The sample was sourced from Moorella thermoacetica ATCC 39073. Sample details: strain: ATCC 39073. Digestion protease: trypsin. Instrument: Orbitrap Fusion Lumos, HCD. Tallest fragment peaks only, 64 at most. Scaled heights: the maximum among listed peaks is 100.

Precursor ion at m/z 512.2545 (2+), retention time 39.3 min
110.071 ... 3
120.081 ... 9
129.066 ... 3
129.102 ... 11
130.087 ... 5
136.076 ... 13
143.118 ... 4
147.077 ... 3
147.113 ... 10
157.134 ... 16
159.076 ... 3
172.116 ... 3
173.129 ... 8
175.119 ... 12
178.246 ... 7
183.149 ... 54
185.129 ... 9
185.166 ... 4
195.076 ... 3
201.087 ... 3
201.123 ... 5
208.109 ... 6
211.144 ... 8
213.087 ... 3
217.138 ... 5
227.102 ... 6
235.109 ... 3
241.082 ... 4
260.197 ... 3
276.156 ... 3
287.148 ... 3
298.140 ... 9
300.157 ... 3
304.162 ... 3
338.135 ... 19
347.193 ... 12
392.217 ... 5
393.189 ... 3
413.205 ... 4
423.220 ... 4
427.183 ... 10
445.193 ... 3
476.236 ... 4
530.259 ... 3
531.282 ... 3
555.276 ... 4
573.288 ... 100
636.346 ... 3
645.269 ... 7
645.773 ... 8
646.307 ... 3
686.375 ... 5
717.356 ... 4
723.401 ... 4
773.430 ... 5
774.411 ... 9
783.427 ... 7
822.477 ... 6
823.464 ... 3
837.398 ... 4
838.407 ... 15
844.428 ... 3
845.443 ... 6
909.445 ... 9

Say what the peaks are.
y1	147.113
y2	276.156
y3	347.193
y4	476.236
y5	573.288
y5^2+	287.148
y6	686.375
y7	783.427
y7^2+	392.217
b2	241.082
b3	338.135
y1-18	129.102
y1-17	130.087
y5-18	555.276
b5-18	530.259
a2	213.087
internal-PEA	298.140
internal-PEAE	427.183

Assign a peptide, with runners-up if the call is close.
[Gln->pyro-Glu]-QEPIPEAEK
Estimated confidence: 0.99
Lower-ranked matches: none

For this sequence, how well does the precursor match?
The m/z calculates to 512.2533, so the error is +2.3 ppm.

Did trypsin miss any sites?
No site was missed.

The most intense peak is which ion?
That peak, m/z 573.288, is y5: the last 5 residues (PEAEK), charge 1+.